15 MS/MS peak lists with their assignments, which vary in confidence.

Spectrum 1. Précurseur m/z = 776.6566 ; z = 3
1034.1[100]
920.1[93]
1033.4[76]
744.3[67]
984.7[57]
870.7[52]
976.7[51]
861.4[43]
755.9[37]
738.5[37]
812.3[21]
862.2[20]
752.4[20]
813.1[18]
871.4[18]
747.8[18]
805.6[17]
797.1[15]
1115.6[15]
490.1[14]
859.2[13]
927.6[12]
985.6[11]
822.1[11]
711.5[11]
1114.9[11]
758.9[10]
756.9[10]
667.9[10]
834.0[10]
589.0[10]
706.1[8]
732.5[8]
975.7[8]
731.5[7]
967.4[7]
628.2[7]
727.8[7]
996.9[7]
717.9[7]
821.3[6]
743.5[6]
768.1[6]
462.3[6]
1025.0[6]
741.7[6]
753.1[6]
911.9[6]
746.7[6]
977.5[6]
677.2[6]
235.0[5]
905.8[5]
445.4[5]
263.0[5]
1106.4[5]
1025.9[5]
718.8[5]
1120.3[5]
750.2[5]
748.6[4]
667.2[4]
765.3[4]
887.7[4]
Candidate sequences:
  VYNLVEEEGS(ph)LES(ph)DDDKVK: 0.99
Formula: C92H148N22O44P2
Ion assignments: [(976.7, "y16++"), (1114.9, "y18++"), (263.0, "b2+"), (490.1, "b4+"), (667.9, "y11-H2O++"), (821.3, "y14-H3PO4++"), (861.4, "y14-H2O++"), (927.6, "y16-H3PO4++"), (984.7, "y17-H3PO4++"), (871.4, "b15-H3PO4++"), (235.0, "a2+"), (805.6, "y13++ or b13++"), (870.7, "y14++ or y15-H3PO4++"), (920.1, "y15++ or b15++"), (1033.4, "b9+ or y17++"), (744.3, "parent-H3PO4+++")]

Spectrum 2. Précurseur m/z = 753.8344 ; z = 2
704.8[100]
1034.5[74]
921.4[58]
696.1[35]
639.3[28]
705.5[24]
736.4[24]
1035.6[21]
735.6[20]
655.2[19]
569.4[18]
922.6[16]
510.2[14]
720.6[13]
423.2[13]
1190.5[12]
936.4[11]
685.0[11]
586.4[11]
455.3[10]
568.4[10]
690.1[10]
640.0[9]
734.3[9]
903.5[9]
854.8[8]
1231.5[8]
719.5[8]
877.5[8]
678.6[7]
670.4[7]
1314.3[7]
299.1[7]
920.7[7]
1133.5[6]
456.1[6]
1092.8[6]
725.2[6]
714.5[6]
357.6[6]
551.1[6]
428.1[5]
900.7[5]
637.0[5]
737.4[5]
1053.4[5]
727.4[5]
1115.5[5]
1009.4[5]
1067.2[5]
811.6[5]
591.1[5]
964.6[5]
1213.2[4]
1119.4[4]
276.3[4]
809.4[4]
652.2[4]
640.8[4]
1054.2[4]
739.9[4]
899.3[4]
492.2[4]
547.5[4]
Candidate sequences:
  DNSGVLS(ph)PFSFTR: 0.95
  DNSGVLSPFS(ph)FTR: 0.05
Positional isomers that this scan does not fully resolve.
Formula: C63H96N17O24P
Ion assignments (first sequence): [(276.3, "y2+"), (423.2, "y3+"), (510.2, "y4+"), (921.4, "y7+"), (1034.5, "y8+"), (1190.5, "y10+"), (696.1, "y12++"), (586.4, "b6+"), (1231.5, "b11+"), (492.2, "y4-H2O+"), (936.4, "y8-H3PO4+"), (1115.5, "y9-H2O+"), (299.1, "b3-H2O+"), (455.3, "b5-H2O+"), (568.4, "b6-H2O+"), (655.2, "b7-H3PO4+"), (899.3, "b9-H3PO4+"), (639.3, "y11++ or y5-H2O+"), (704.8, "parent-H3PO4++"), (922.6, "y7+ isotope")]

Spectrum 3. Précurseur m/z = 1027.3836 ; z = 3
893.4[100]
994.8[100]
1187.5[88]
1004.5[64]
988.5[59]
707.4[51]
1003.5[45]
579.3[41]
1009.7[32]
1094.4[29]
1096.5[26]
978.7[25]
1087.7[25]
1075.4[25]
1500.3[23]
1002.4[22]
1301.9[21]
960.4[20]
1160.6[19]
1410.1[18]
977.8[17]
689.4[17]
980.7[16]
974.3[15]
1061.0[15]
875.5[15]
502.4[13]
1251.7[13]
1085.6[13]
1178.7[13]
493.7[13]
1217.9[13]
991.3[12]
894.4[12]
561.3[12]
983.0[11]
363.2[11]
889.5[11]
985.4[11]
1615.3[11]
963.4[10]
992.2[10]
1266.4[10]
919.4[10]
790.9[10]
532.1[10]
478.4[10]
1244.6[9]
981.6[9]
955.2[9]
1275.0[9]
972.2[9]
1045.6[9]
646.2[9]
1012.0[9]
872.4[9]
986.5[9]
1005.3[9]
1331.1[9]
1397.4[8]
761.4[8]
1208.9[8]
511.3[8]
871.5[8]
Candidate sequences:
  SLSDENDQADS(ph)EEDDDDVQWQTDTSR: 0.99
Formula: C117H175N34O62P
Ion assignments: [(363.2, "y3+"), (579.3, "y5+"), (707.4, "y6+"), (893.4, "y7+"), (511.3, "y8++"), (790.9, "y13++"), (1003.5, "y16++"), (1061.0, "y17++"), (1096.5, "y18++"), (1160.6, "y19++"), (1217.9, "y20++"), (1275.0, "y21++"), (646.2, "b6+"), (761.4, "b7+"), (889.5, "b8+"), (960.4, "b9+"), (1075.4, "b10+"), (1094.4, "b19++"), (1187.5, "b20++"), (1251.7, "b21++"), (1301.9, "b22++"), (1410.1, "b24++"), (1004.5, "y8-NH3+"), (1012.0, "y17-H3PO4++"), (1208.9, "y20-H2O++"), (871.5, "b8-H2O+"), (872.4, "b8-NH3+"), (1045.6, "b19-H3PO4++"), (1085.6, "b19-H2O++"), (1178.7, "b20-H2O++"), (994.8, "parent-H3PO4+++"), (894.4, "y7+ isotope"), (1005.3, "y8-NH3+ isotope")]

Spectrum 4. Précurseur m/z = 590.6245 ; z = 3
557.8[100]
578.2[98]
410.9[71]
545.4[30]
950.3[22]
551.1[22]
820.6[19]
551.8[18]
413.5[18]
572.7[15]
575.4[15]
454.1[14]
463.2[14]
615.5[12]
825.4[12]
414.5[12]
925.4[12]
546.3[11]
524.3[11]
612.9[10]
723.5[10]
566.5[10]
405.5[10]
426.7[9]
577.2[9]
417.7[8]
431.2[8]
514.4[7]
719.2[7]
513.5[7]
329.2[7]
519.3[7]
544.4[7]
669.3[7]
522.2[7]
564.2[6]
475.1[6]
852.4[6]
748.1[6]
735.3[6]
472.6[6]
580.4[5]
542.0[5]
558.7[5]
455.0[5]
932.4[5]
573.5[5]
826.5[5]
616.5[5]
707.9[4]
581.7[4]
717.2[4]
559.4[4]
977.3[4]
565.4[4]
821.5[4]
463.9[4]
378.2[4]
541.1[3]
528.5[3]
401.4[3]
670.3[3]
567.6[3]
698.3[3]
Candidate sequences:
  (ac)-STHSS(ph)ISQPPLPLAGR: 0.35
  (ac)-STHS(ph)SISQPPLPLAGR: 0.25
  (ac)-STHSSIS(ph)QPPLPLAGR: 0.10
  (ac)-S(ph)THSSISQPPLPLAGR: 0.10
Positional isomers that this scan does not fully resolve.
Ion assignments (first sequence): [(513.5, "y5+"), (723.5, "y7+"), (820.6, "y8+"), (410.9, "y8++"), (735.3, "b6+"), (950.3, "b8+"), (572.7, "b10++"), (852.4, "b8-H3PO4+"), (426.7, "b8-H3PO4++"), (580.4, "b11-H3PO4++"), (524.3, "b5-H3PO4+ or b9++"), (557.8, "parent-H3PO4+++"), (821.5, "y8+ isotope")]

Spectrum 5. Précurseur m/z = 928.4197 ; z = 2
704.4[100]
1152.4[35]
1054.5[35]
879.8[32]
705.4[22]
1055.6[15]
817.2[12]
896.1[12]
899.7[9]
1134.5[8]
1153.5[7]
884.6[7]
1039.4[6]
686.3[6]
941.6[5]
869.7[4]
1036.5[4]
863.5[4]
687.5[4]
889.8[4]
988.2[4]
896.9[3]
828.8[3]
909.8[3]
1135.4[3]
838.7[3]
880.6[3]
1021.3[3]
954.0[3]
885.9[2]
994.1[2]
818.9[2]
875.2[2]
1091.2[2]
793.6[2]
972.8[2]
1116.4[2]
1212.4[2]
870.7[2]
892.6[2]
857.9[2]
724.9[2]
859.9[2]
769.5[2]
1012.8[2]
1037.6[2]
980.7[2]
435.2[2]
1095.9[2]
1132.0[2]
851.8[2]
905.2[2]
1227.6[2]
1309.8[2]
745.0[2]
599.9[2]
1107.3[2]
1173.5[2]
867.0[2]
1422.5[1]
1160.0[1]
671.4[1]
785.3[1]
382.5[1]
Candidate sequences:
  TASEIS(ph)ADALIPGDSSNK: 0.45
  TAS(ph)EISADALIPGDSSNK: 0.35
  T(ph)ASEISADALIPGDSSNK: 0.05
Positional isomers that this scan does not fully resolve.
Ion assignments (first sequence): [(704.4, "y7+"), (817.2, "y8+"), (1116.4, "y11+"), (1039.4, "b10+"), (1152.4, "b11+"), (686.3, "y7-H2O+"), (828.8, "y17-H3PO4++"), (941.6, "b10-H3PO4+"), (1021.3, "b10-H2O+"), (1054.5, "b11-H3PO4+"), (1134.5, "b11-H2O+"), (879.8, "parent-H3PO4++"), (705.4, "y7+ isotope"), (1055.6, "b11-H3PO4+ isotope"), (1135.4, "b11-H2O+ isotope"), (1153.5, "b11+ isotope")]

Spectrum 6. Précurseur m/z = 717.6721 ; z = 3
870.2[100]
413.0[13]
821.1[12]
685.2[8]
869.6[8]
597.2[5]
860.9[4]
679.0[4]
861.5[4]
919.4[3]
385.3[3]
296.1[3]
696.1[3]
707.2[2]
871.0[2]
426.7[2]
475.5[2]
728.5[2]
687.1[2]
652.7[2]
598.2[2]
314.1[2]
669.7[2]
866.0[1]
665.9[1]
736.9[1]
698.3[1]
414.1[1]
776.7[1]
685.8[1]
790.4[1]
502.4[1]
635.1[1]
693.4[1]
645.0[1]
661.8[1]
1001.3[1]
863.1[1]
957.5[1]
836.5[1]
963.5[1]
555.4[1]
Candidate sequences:
  VTLVPPSDS(ph)PELS(ph)PINTPK: 0.50
  VTLVPPS(ph)DSPELS(ph)PINTPK: 0.20
  VTLVPPSDS(ph)PELSPINT(ph)PK: 0.05
  VTLVPPS(ph)DS(ph)PELSPINTPK: 0.05
Positional isomers that this scan does not fully resolve.
Ion assignments (first sequence): [(870.2, "y15++"), (919.4, "y16++"), (413.0, "b4+"), (860.9, "y15-H2O++"), (296.1, "b3-H2O+"), (385.3, "a4+"), (821.1, "y15-H3PO4++ or y14++"), (685.2, "parent-H3PO4+++"), (414.1, "b4+ isotope")]

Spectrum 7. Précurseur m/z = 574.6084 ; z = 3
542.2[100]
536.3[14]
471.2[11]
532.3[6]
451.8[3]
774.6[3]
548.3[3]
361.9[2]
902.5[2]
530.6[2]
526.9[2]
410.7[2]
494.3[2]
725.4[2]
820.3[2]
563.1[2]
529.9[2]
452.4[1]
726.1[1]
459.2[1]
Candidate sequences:
  GSS(ph)PVRRPPPTGYDR: 0.70
  GS(ph)SPVRRPPPTGYDR: 0.20
Positional isomers that this scan does not fully resolve.
Ion assignments (first sequence): [(902.5, "y8+"), (451.8, "y8++"), (471.2, "y12+++"), (526.9, "y13+++"), (774.6, "b14++"), (361.9, "b7-H3PO4++"), (542.2, "parent-H3PO4+++")]

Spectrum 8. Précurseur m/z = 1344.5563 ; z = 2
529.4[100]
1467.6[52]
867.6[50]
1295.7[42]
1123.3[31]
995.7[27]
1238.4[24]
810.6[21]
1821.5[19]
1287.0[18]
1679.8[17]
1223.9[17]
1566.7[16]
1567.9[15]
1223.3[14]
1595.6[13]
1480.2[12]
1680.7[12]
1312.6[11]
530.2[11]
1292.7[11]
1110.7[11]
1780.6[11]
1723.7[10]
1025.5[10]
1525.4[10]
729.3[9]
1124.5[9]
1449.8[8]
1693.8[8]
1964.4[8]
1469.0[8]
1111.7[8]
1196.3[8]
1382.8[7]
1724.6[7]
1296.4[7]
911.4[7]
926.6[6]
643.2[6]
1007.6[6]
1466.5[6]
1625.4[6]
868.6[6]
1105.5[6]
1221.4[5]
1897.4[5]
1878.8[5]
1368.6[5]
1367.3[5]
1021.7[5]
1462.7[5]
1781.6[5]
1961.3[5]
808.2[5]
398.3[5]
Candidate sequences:
  TDDS(ph)DDS(ph)LLVDELDQGPAIPWAR: 0.35
  T(ph)DDSDDS(ph)LLVDELDQGPAIPWAR: 0.35
  T(ph)DDS(ph)DDSLLVDELDQGPAIPWAR: 0.30
Positional isomers that this scan does not fully resolve.
Ion assignments (first sequence): [(529.4, "y4+"), (810.6, "y7+"), (867.6, "y8+"), (995.7, "y9+"), (1110.7, "y10+"), (1223.9, "y11+"), (1467.6, "y13+"), (1566.7, "y14+"), (1679.8, "y15+"), (729.3, "b6+"), (1221.4, "b10+"), (1693.8, "b14+"), (1821.5, "b15+"), (1878.8, "b16+"), (1449.8, "y13-H2O+"), (911.4, "b8-H3PO4+"), (1123.3, "b10-H3PO4+"), (1238.4, "b11-H3PO4+"), (1367.3, "b12-H3PO4+"), (1595.6, "b14-H3PO4+"), (1723.7, "b15-H3PO4+"), (1780.6, "b16-H3PO4+"), (1295.7, "parent-H3PO4++"), (868.6, "y8+ isotope"), (1111.7, "y10+ isotope"), (1124.5, "b10-H3PO4+ isotope"), (1680.7, "y15+ isotope"), (1724.6, "b15-H3PO4+ isotope"), (1781.6, "b16-H3PO4+ isotope")]

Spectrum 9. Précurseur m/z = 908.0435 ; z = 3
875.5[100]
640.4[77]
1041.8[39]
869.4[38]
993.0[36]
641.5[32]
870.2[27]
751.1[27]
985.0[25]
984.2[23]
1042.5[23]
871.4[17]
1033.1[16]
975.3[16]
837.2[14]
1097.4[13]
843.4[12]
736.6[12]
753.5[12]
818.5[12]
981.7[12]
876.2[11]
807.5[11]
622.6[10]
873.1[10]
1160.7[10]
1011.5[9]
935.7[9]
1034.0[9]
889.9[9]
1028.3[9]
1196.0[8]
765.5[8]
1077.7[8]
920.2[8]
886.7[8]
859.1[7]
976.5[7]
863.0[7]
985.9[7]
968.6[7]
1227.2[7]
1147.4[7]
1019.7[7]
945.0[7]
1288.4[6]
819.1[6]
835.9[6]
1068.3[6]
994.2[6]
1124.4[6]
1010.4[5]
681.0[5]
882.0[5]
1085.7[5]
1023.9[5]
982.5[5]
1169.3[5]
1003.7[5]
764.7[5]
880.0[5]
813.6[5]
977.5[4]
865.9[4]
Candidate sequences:
  TADS(ph)DGES(ph)GEIKFEDNNLPPLGEK: 0.65
  T(ph)ADSDGES(ph)GEIKFEDNNLPPLGEK: 0.25
  T(ph)ADS(ph)DGESGEIKFEDNNLPPLGEK: 0.05
Positional isomers that this scan does not fully resolve.
Ion assignments (first sequence): [(640.4, "y6+"), (753.5, "y7+"), (981.7, "y9+"), (751.1, "y13++"), (807.5, "y14++"), (984.2, "y17++"), (871.4, "b15++"), (1196.0, "b21++"), (1028.3, "y19-H3PO4++"), (1085.7, "y20-H3PO4++"), (1124.4, "b11-H3PO4+"), (993.0, "b18-H3PO4++"), (1033.1, "b18-H2O++"), (1041.8, "b18++ or b19-H3PO4++"), (875.5, "parent-H3PO4+++"), (641.5, "y6+ isotope"), (982.5, "y9+ isotope")]

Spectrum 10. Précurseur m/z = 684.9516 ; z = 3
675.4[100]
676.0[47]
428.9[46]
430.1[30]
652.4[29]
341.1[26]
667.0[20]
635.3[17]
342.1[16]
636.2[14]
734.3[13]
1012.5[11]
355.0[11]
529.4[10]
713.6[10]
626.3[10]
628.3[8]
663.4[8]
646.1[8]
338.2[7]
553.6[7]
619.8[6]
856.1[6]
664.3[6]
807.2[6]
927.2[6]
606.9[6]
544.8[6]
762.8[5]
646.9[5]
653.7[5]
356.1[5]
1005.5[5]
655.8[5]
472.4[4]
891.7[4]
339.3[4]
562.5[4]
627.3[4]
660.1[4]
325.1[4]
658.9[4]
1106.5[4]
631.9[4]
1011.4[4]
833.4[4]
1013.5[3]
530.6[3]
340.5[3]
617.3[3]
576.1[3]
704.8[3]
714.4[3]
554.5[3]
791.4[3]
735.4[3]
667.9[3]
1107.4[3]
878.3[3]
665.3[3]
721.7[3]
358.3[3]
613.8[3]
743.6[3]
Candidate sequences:
  AEAAGERS(ph)NT(ph)YDVGPVTR: 0.65
  AEAAGERS(ph)NTY(ph)DVGPVTR: 0.20
  AEAAGERSNT(ph)Y(ph)DVGPVTR: 0.10
Positional isomers that this scan does not fully resolve.
Ion assignments (first sequence): [(472.4, "y4+"), (529.4, "y5+"), (628.3, "y6+"), (743.6, "y7+"), (856.1, "y14++"), (927.2, "y16++"), (713.6, "b12++"), (676.0, "y11-H2O++"), (606.9, "b11-H3PO4++"), (652.4, "parent-H3PO4+++"), (530.6, "y5+ isotope")]

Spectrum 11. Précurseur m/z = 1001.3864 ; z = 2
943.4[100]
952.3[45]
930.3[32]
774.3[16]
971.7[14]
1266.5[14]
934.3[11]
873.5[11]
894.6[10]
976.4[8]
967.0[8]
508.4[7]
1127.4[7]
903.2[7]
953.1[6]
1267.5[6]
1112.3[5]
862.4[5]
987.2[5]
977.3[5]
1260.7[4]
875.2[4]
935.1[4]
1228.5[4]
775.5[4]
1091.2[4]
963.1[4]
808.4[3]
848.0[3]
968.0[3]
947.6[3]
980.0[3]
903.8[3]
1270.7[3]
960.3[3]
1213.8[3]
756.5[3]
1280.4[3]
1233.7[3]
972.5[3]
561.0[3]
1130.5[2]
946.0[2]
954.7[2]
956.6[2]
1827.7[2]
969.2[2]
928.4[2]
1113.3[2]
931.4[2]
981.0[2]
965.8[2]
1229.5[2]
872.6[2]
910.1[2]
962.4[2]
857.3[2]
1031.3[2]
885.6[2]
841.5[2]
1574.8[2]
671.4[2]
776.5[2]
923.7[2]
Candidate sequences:
  (ac)-MEEENVTSS(ph)PST(ph)PVHR: 0.50
  (ac)-MEEENVTS(ph)SPST(ph)PVHR: 0.20
  (ac)-MEEENVTSS(ph)PS(ph)TPVHR: 0.15
  (ac)-MEEENVTS(ph)SPS(ph)TPVHR: 0.05
Positional isomers that this scan does not fully resolve.
Ion assignments (first sequence): [(508.4, "y4+"), (873.5, "y7+"), (1127.4, "y9+"), (1228.5, "y10+"), (561.0, "b4+"), (774.3, "b6+"), (875.2, "b7+"), (962.4, "b8+"), (1827.7, "b15+"), (671.4, "y5-H2O+"), (1130.5, "y10-H3PO4+"), (857.3, "b7-H2O+"), (1031.3, "b9-H3PO4+"), (1112.3, "b9-NH3+"), (934.3, "a8+"), (952.3, "parent-H3PO4++"), (1113.3, "b9-NH3+ isotope")]

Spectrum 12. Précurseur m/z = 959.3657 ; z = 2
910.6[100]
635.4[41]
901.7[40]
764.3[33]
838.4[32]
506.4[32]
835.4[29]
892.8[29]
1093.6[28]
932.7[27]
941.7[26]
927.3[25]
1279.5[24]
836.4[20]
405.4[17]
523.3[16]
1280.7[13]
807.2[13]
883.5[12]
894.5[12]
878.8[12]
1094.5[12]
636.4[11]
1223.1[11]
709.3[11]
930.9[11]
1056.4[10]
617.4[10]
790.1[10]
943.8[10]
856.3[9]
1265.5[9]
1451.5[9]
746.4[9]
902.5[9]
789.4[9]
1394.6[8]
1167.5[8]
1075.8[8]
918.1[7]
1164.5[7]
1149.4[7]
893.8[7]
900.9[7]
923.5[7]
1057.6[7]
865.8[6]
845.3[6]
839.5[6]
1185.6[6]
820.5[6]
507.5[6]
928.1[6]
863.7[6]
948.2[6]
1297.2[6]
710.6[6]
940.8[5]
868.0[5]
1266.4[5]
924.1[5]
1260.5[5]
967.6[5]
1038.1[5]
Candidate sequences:
  EIS(ph)GGDGEEEAEETTER: 0.99
Formula: C71H113N20O40P
Ion assignments: [(405.4, "y3+"), (506.4, "y4+"), (635.4, "y5+"), (764.3, "y6+"), (835.4, "y7+"), (1093.6, "y9+"), (1279.5, "y11+"), (1394.6, "y12+"), (1451.5, "y13+"), (838.4, "y15++"), (617.4, "y5-H2O+"), (789.4, "y15-H3PO4++"), (807.2, "b8-H2O+"), (856.3, "b9-H3PO4+"), (1056.4, "b11-H3PO4+"), (1185.6, "b12-H3PO4+"), (1265.5, "b12-H2O+"), (910.6, "parent-H3PO4++"), (507.5, "y4+ isotope"), (636.4, "y5+ isotope"), (836.4, "y7+ isotope"), (1057.6, "b11-H3PO4+ isotope"), (1094.5, "y9+ isotope"), (1266.4, "b12-H2O+ isotope"), (1280.7, "y11+ isotope")]

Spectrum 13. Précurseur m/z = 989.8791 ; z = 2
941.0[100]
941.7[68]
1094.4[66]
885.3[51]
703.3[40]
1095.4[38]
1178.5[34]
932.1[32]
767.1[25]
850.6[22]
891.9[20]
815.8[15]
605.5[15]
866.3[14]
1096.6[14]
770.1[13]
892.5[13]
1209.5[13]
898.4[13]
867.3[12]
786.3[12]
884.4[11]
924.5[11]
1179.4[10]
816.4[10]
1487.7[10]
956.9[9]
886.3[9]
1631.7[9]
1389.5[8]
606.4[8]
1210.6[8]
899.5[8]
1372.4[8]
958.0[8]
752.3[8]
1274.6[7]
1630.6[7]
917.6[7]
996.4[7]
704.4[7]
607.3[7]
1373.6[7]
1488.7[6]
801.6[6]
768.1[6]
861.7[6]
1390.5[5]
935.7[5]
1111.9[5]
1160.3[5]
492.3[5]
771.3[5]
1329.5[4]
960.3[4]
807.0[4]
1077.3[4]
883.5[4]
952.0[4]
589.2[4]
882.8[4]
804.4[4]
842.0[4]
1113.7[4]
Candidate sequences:
  AGEAYDYDPLT(ph)PTRS(ph)Y: 0.90
  AGEAYDYDPLT(ph)PT(ph)RSY: 0.05
Positional isomers that this scan does not fully resolve.
Formula: C81H117N19O35P2
Ion assignments (first sequence): [(703.3, "y5+"), (884.4, "y6+"), (1094.4, "y8+"), (1209.5, "y9+"), (1372.4, "y10+"), (1487.7, "y11+"), (492.3, "b5+"), (770.1, "b7+"), (885.3, "b8+"), (1630.6, "b14+"), (815.8, "b14++"), (786.3, "y6-H3PO4+"), (866.3, "y6-H2O+"), (996.4, "y8-H3PO4+"), (1274.6, "y10-H3PO4+"), (1389.5, "y11-H3PO4+"), (752.3, "b7-H2O+"), (1178.5, "b11-H3PO4+"), (767.1, "b14-H3PO4++"), (850.6, "b15-H3PO4++"), (605.5, "y9++ or y5-H3PO4+"), (941.0, "parent-H3PO4++"), (704.4, "y5+ isotope"), (771.3, "b7+ isotope"), (886.3, "b8+ isotope"), (1179.4, "b11-H3PO4+ isotope"), (1210.6, "y9+ isotope"), (1390.5, "y11-H3PO4+ isotope"), (1488.7, "y11+ isotope")]

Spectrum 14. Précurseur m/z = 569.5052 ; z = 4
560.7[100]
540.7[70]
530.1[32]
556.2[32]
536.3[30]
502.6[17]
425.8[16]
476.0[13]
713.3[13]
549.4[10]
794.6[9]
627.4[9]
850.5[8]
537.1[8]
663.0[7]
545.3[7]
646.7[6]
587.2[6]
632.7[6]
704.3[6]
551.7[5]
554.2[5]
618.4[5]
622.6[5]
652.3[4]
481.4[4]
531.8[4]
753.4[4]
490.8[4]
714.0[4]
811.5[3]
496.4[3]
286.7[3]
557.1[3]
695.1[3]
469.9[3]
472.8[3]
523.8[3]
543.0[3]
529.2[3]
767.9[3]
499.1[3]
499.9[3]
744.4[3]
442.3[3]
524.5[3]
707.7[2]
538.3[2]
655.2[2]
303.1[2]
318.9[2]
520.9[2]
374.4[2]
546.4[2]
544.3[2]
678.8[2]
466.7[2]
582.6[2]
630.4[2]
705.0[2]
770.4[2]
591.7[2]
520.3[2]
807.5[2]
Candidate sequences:
  HSHHHSSSTPSAATPTPT(ph)AGAR: 0.65
  HSHHHSSSTPSAATPT(ph)PTAGAR: 0.30
Positional isomers that this scan does not fully resolve.
Ion assignments (first sequence): [(303.1, "y3+"), (652.3, "y6+"), (753.4, "y7+"), (850.5, "y8+"), (425.8, "y8++"), (499.1, "b4+"), (627.4, "b12++"), (713.3, "b14++"), (560.7, "y18-H3PO4+++"), (476.0, "b14+++ or y9++")]

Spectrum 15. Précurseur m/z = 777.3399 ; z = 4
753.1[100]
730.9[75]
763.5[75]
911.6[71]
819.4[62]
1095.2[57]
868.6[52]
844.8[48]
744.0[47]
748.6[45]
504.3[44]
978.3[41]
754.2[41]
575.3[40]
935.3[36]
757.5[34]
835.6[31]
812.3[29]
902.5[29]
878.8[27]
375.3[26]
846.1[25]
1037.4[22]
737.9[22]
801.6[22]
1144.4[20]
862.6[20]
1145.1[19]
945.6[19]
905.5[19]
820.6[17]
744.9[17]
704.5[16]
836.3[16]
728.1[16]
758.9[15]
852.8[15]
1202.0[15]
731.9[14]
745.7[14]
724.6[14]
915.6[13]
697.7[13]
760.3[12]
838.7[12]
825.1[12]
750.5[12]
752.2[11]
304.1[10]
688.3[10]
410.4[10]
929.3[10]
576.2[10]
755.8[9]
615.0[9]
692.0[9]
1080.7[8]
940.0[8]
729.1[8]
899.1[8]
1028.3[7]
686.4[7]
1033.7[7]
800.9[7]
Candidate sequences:
  KSEIIGNQDKDFDSIS(ph)SEDVDEAEAER: 0.45
  KSEIIGNQDKDFDSISS(ph)EDVDEAEAER: 0.20
  KSEIIGNQDKDFDS(ph)ISSEDVDEAEAER: 0.20
  KS(ph)EIIGNQDKDFDSISSEDVDEAEAER: 0.10
Positional isomers that this scan does not fully resolve.
Ion assignments (first sequence): [(304.1, "y2+"), (375.3, "y3+"), (504.3, "y4+"), (575.3, "y5+"), (704.5, "y6+"), (819.4, "y7+"), (410.4, "y7++"), (1033.7, "y9+"), (940.0, "y16++"), (615.0, "b11++"), (688.3, "b12++"), (1037.4, "b18++"), (1095.2, "b19++"), (763.5, "b20+++"), (1202.0, "b21++"), (844.8, "b22+++"), (868.6, "b23+++"), (911.6, "b24+++"), (935.3, "b25+++"), (978.3, "b26+++"), (686.4, "y6-H2O+"), (1028.3, "b18-H2O++"), (846.1, "b15++ or y22+++"), (1144.4, "b20++ or y10-H2O+"), (753.1, "parent-H3PO4++++"), (576.2, "y5+ isotope")]

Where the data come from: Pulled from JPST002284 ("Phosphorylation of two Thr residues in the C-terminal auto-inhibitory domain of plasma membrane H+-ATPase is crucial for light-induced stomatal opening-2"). The sample was sourced from Arabidopsis thaliana. The sample was digested using trypsin. The mass spectrometer used for acquisition was LTQ Orbitrap. Fragment m/z values are accurate only to about 0.5.